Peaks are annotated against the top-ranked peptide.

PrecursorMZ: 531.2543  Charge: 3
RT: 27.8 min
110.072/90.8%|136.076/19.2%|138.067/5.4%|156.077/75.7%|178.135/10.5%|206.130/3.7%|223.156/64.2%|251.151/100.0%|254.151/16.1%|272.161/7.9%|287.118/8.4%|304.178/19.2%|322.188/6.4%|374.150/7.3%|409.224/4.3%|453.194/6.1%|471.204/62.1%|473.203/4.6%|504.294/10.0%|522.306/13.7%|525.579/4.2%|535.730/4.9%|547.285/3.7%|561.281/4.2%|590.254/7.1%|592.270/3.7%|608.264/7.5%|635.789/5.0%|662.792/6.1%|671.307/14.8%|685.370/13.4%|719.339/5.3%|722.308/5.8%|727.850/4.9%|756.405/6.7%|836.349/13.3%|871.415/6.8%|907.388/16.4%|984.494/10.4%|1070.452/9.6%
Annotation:
156.08: y1
287.12: y2
374.15: y3
471.20: y4
608.26: y5
722.31: y6
836.35: y7
907.39: y8
1070.45: y9
535.73: y9 2+
592.27: y10 2+
635.79: y11 2+
671.31: y12 2+
727.85: y13 2+
251.15: b2
322.19: b3
409.22: b4
522.31: b5
685.37: b6
756.41: b7
984.49: b9
561.28: b10 2+
138.07: y1-H2O
453.19: y4-H2O
590.25: y5-H2O
662.79: y12-NH3 2+
719.34: y13-NH3 2+
304.18: b3-H2O
504.29: b5-H2O
223.16: a2
525.58: p-NH3 3+
254.15: int LAS-H2O
272.16: int LAS
110.07: Imm-H
136.08: Imm-Y
Assignment: HLASLYANNHPSMH 99%
Modified residues: none
Molecular formula: C69H102N22O20S
From protein: Carboxypeptidase D (CPD, O75976)
Residues: 1121-1134

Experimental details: The sample was taken from Homo sapiens. Fragmentation = HCD.